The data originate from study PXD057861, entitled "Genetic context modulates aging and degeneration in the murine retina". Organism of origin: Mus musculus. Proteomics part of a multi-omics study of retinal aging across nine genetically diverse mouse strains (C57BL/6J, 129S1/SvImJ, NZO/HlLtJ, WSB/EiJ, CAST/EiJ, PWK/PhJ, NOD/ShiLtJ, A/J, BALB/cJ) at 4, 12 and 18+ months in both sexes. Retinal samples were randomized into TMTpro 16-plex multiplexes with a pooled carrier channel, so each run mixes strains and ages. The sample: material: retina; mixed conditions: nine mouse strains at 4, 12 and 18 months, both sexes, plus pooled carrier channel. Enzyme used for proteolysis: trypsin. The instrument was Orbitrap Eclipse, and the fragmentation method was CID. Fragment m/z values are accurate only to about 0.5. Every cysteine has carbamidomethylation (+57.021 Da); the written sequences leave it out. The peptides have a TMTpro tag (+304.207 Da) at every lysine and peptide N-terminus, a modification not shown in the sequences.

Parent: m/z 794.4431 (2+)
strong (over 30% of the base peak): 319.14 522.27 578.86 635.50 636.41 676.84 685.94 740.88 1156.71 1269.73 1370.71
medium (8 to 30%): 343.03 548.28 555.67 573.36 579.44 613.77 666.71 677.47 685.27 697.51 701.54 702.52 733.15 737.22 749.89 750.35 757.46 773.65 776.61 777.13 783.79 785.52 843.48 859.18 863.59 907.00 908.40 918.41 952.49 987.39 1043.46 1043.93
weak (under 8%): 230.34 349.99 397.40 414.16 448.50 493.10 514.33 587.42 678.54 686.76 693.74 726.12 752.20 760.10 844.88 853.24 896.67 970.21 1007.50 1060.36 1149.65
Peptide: SLMPYFLLTQA, probability 0.99
Calculated mass: 1586.8703 Da
Protein match: 26S proteasome non-ATPase regulatory subunit 3 (Psmd3, P14685)
Residues: 352-362
Termini: one end was not made by the enzyme
Order taken from the database: S1-M3, P4-Y5, Q10-A11
Fragment matches: y3 319.14, y8 952.49, b5 896.67, b6 1043.46, b7 1156.71, b8 1269.73, b9 1370.71, y4-H2O 414.16, parent-H2O 2+ 785.52